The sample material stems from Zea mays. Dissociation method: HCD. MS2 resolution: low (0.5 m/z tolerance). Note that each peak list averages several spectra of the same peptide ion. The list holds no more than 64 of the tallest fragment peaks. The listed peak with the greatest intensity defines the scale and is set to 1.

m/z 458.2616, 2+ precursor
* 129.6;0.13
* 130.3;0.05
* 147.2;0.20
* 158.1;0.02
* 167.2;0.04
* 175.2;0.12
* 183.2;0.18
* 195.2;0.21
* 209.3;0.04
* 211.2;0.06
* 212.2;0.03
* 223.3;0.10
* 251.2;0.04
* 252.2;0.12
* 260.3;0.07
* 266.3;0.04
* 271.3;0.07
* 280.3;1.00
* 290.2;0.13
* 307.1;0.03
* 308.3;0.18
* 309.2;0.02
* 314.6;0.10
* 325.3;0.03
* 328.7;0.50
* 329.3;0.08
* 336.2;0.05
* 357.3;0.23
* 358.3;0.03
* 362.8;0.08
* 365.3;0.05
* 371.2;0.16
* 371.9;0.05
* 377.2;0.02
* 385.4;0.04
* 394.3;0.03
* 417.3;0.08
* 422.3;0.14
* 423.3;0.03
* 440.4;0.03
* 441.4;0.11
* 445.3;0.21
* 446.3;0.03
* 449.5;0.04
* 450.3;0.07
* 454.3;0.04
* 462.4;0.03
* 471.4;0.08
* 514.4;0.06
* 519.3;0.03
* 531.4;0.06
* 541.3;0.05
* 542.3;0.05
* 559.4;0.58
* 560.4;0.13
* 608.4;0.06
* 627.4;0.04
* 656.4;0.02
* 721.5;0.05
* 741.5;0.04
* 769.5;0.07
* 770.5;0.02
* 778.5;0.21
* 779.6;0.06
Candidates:
  HGLHNPLK: very high
Modified residues: none
Molecular formula: C41H66N14O10
Calculated mass: 914.5086 Da
Share of listed intensity explained: 67%
Labelled peaks: 147.2: y1 +K, 260.3: y2 +L, 357.3: y3 +P, 471.4: y4 +N, 608.4: y5 +H, 721.5: y6 +L, 778.5: y7 +G, 195.2: b2 +HG, 308.3: b3 +L, 445.3: b4 +H, 223.3: b4^2, 559.4: b5 +N, 656.4: b6 +P, 328.7: b6^2, 769.5: b7 +L, 454.3: y4-NH3, 290.2: b3-H2O, 541.3: b5-H2O, 542.3: b5-NH3, 167.2: a2, 280.3: a3, 417.3: a4, 531.4: a5, 741.5: a7, 358.3: y3 iso1, 446.3: b4 iso1, 560.4: b5 iso1, 770.5: b7 iso1, 779.6: y7 iso1